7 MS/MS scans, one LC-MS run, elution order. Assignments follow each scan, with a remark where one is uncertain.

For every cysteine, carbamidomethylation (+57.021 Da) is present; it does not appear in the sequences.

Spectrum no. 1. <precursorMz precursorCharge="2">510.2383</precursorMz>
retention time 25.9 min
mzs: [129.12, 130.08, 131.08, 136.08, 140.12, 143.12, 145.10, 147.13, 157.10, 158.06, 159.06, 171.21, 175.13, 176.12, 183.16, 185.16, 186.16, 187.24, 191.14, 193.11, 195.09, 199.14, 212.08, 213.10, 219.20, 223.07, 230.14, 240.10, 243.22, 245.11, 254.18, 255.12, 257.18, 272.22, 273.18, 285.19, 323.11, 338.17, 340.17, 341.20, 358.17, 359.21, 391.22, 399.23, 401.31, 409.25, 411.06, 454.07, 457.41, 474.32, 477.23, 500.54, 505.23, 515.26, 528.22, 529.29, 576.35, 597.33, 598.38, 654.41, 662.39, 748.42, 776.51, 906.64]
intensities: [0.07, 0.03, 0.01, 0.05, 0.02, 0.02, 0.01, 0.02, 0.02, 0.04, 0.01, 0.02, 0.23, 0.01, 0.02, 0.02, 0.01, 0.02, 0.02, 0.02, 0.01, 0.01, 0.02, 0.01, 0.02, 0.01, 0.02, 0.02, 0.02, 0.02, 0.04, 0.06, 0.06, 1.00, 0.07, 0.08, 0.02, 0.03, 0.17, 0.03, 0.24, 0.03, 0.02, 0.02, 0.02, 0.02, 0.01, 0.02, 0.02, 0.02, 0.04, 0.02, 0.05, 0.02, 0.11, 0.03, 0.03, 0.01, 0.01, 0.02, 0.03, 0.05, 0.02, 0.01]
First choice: GYHFAGDPR
Assignment confidence: firm
Modified residues: none
Chemical formula: C46H62N14O13
Matched intensity: 65%
Matched peaks:
- 175.13: y1
- 272.22: y2
- 515.26: y5
- 662.39: y6
- 358.17: b3
- 505.23: b4
- 576.35: b5
- 748.42: b7
- 157.10: y1-H2O
- 158.06: y1-NH3
- 254.18: y2-H2O
- 255.12: y2-NH3
- 340.17: b3-H2O
- 193.11: a2
- 477.23: a4
- 136.08: Imm-Y
- 359.21: b3+i

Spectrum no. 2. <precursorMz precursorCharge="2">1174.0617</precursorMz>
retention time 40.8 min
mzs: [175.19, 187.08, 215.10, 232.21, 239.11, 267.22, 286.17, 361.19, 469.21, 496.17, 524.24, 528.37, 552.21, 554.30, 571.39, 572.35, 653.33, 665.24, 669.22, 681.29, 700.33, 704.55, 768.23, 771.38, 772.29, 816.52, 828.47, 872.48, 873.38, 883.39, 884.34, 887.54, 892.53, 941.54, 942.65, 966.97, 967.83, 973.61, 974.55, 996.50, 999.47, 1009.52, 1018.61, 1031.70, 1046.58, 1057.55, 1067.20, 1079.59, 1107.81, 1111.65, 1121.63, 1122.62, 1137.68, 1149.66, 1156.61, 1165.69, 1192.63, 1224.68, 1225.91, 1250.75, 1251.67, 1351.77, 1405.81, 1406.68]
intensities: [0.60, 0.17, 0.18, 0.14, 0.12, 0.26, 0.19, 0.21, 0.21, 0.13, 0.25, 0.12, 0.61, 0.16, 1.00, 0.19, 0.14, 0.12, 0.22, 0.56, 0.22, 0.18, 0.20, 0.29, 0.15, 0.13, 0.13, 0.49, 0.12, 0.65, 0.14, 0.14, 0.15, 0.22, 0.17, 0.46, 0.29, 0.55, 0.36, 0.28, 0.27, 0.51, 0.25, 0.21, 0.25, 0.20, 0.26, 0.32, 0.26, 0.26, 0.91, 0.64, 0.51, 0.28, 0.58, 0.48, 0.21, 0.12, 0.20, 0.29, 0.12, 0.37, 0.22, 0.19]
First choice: DVAEHESDLTIQHTAEPIGER
Assignment confidence: firm
Modified residues: none
Chemical formula: C98H155N29O38
Matched intensity: 53%
Protein: Protocatechuate 3,4-dioxygenase, beta subunit (pcaH, A0QVK0)
Position in protein: 68-88
Matched peaks:
- 175.19: y1
- 361.19: y3
- 571.39: y5
- 700.33: y6
- 771.38: y7
- 872.48: y8
- 1009.52: y9
- 1137.68: y10
- 1250.75: y11
- 1351.77: y12
- 966.97: y17^2
- 1031.70: y18^2
- 1067.20: y19^2
- 215.10: b2
- 286.17: b3
- 552.21: b5
- 681.29: b6
- 768.23: b7
- 883.39: b8
- 996.50: b9
- 554.30: y5-NH3
- 1079.59: b10-H2O
- 1192.63: b11-H2O
- 187.08: a2
- 524.24: a5
- 653.33: a6
- 572.35: y5+i
- 772.29: y7+i
- 873.38: y8+i
- 884.34: b8+i
- 1251.67: y11+i

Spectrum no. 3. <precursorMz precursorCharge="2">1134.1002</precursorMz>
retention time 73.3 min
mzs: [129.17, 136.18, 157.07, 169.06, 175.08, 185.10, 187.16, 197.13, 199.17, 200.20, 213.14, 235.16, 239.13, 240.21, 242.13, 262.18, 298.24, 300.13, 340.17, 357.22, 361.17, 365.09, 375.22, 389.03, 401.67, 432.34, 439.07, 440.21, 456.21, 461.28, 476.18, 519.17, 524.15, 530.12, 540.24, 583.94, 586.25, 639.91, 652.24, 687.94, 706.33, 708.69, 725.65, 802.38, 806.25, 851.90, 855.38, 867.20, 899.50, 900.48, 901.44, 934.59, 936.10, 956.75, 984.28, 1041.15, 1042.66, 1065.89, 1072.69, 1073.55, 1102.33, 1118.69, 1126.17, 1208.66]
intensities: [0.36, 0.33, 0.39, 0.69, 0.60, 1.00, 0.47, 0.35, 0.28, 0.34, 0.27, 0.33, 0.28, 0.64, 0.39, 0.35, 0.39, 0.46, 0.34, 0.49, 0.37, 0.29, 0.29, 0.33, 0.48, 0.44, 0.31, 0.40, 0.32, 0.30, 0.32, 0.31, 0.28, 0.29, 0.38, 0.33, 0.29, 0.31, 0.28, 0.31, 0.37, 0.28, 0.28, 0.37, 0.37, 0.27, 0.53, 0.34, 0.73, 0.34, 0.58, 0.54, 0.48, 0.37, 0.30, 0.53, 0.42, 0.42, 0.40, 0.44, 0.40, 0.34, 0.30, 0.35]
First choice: LQDVAANTFVHHALVDYVVR
Assignment confidence: good
Modified residues: none
Chemical formula: C103H159N29O29
Matched intensity: 15%
Matched peaks:
- 175.08: y1
- 934.59: y8
- 1208.66: y10
- 242.13: b2
- 357.22: b3
- 456.21: b4
- 157.07: y1-H2O
- 340.17: b3-NH3
- 136.18: Imm-Y

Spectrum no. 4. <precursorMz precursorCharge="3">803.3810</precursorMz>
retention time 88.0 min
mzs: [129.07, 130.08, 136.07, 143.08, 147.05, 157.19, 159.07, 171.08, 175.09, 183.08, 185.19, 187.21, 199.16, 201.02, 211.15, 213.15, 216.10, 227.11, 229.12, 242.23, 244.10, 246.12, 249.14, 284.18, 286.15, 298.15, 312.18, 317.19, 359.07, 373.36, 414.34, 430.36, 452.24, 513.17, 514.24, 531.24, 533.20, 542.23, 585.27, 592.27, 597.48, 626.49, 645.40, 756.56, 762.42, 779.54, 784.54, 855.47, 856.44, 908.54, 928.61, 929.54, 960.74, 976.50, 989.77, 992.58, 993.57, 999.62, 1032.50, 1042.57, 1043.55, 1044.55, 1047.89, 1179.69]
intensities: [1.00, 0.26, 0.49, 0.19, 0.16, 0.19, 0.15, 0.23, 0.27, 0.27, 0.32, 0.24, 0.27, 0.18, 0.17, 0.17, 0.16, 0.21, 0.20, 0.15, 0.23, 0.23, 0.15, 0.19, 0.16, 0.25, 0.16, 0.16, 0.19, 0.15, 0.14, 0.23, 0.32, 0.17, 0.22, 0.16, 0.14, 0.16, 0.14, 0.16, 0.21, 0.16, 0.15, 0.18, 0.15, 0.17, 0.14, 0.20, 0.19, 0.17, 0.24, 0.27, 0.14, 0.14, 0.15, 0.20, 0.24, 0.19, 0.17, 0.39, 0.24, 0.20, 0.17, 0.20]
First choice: NEDEPAEMLSIGDVEIDVPAHK
Assignment confidence: good
Modified residues: none
Chemical formula: C102H162N26O39S
Matched intensity: 27%
Protein: DNA-binding response regulator MtrA (mtrA, A0QTK2)
Position in protein: 123-144
Matched peaks:
- 147.05: y1
- 284.18: y2
- 452.24: y4
- 779.54: y7
- 908.54: y8
- 1179.69: y11
- 542.23: y15^3
- 244.10: b2
- 359.07: b3
- 585.27: b5
- 929.54: b17^2
- 129.07: y1-H2O
- 762.42: y7-NH3
- 216.10: a2
- 227.11: b2-NH3 or y4^2

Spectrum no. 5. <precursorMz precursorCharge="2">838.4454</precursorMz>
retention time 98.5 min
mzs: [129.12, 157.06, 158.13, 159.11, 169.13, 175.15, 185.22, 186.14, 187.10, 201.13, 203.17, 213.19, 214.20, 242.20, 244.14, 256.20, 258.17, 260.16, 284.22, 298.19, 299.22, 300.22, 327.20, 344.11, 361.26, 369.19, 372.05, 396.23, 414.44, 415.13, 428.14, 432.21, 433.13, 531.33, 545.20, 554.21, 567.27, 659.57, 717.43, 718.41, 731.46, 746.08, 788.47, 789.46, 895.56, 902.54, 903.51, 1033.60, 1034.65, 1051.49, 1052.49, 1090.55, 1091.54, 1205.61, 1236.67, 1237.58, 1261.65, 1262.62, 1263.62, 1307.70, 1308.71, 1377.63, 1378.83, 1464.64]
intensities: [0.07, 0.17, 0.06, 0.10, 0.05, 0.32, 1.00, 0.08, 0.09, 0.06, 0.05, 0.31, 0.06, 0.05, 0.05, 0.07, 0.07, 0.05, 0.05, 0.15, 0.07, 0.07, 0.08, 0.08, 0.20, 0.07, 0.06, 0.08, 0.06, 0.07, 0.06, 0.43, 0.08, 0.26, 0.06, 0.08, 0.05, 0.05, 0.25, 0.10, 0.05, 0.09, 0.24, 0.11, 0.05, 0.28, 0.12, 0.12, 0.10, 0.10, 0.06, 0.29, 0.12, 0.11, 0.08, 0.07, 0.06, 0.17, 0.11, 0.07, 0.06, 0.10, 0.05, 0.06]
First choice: AILAAGGAGVDDVLMFR
Assignment confidence: firm
Modified residues: none
Chemical formula: C74H122N20O22S
Matched intensity: 33%
Protein: Endoribonuclease L-PSP, putative (MSMEG_3782, A0QYT8)
Position in protein: 63-79
Matched peaks:
- 175.15: y1
- 895.56: y7
- 1051.49: y9
- 1236.67: y12
- 1307.70: y13
- 185.22: b2
- 298.19: b3
- 369.19: b4
- 554.21: b7
- 1033.60: y9-H2O
- 1205.61: b14-H2O
- 157.06: a2 or y1-H2O
- 1034.65: y9-H2O+i
- 1052.49: y9+i
- 1237.58: y12+i
- 1308.71: y13+i

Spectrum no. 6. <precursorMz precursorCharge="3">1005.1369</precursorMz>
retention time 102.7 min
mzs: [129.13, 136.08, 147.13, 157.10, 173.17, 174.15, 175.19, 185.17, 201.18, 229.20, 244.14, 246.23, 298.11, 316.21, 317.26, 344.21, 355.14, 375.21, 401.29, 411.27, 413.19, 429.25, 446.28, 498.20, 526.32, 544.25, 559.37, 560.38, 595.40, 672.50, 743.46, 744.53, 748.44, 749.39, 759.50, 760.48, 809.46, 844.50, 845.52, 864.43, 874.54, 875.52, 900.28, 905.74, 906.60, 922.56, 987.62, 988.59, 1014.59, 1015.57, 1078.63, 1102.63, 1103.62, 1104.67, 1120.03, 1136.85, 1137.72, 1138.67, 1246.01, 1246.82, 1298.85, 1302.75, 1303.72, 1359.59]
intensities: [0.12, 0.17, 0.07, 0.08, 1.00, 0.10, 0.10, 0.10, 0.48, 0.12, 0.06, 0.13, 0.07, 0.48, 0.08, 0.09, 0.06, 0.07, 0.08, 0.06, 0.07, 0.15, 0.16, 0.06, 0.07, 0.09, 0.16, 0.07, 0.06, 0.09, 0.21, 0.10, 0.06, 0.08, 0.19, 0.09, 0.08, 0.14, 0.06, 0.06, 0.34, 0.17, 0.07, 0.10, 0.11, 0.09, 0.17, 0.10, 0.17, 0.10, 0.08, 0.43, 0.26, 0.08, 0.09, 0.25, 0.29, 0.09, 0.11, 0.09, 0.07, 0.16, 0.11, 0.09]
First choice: IAYADGWFAEAHDDSSSITLDGFQIQR
Assignment confidence: tentative
Matched peaks:
- 175.19: y1
- 544.25: y4
- 748.44: y6
- 185.17: b2
- 498.20: b9^2
- 526.32: y4-H2O
- 401.29: b4-H2O
- 749.39: a7
- 136.08: Imm-Y

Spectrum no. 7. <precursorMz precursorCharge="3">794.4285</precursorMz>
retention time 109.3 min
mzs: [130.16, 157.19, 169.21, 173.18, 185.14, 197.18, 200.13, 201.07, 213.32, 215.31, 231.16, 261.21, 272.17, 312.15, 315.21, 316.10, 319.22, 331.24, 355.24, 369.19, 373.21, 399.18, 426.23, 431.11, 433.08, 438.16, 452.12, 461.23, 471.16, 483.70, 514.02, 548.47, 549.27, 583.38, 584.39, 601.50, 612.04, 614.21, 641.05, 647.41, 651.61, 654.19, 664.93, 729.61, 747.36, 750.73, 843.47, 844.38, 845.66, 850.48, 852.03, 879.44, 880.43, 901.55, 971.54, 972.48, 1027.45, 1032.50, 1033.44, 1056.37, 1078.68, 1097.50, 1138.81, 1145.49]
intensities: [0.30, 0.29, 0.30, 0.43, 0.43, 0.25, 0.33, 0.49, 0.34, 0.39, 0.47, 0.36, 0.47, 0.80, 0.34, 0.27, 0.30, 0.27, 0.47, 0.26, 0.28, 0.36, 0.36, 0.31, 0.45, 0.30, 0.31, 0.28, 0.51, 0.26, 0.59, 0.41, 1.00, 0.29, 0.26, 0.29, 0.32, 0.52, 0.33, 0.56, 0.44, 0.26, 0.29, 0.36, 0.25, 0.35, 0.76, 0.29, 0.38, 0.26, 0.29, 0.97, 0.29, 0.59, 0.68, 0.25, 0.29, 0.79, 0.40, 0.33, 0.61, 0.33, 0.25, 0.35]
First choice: SPGGPAALVEFAEALGAPVVSTVGGK
Assignment confidence: good
Modified residues: none
Chemical formula: C107H173N27O34
Matched intensity: 26%
Protein: acetolactate synthase (MSMEG_4460, A0R0P5)
Position in protein: 218-243
Matched peaks:
- 261.21: y3
- 461.23: y5
- 548.47: y6
- 647.41: y7
- 843.47: y9
- 971.54: y11
- 185.14: b2
- 879.44: b10
- 1097.50: b12
- 614.21: b13^2
- 1138.81: y25-H2O^2
- 157.19: a2
- 844.38: y9+i
- 880.43: b10+i
- 972.48: y11+i

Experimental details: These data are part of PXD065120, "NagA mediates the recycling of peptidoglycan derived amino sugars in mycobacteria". The analysed material came from Mycolicibacterium smegmatis. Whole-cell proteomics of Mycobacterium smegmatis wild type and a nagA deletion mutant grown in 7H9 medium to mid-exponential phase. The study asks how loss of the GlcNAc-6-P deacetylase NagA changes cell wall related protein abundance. Sample details: material: whole cells; medium: Middlebrook 7H9; time: mid-exponential phase (OD600 0.8); genotype: wild type. enzyme=trypsin. Instrument of acquisition: Orbitrap Fusion. Fragments were measured at unit resolution, so match them within 0.5 m/z.